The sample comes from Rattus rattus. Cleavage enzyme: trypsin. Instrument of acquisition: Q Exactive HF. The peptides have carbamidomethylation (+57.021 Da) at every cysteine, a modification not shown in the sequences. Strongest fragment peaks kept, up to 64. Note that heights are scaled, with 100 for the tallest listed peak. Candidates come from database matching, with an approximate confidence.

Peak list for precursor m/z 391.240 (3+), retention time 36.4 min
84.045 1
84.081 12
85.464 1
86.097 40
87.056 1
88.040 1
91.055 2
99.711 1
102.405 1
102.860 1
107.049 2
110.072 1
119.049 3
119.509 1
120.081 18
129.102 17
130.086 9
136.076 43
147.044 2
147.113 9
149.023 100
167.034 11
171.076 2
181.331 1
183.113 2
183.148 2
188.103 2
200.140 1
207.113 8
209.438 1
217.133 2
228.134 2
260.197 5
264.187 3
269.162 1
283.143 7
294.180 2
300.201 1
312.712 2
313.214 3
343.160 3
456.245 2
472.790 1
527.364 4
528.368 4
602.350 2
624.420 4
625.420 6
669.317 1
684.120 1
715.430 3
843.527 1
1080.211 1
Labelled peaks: [(147.11, "y1"), (260.20, "y2"), (602.35, "y5"), (715.43, "y6"), (843.53, "y7"), (472.79, "y8++"), (228.13, "b2"), (129.10, "y1-H2O"), (130.09, "y1-NH3"), (200.14, "a2"), (343.16, "internal-LDN"), (456.25, "internal-LDNI"), (84.08, "imm. K-NH3"), (86.10, "imm. L/I"), (87.06, "imm. N"), (88.04, "imm. D")]
ID: LNTKLDNILK - 0.99
Chemical formula: C52H94N14O16 | Calculated mass: 1170.6972 Da | Explained intensity: 31% | Measured neutral mass: 1170.698 Da | Stretches of unproven order: L1-N2, D6-I8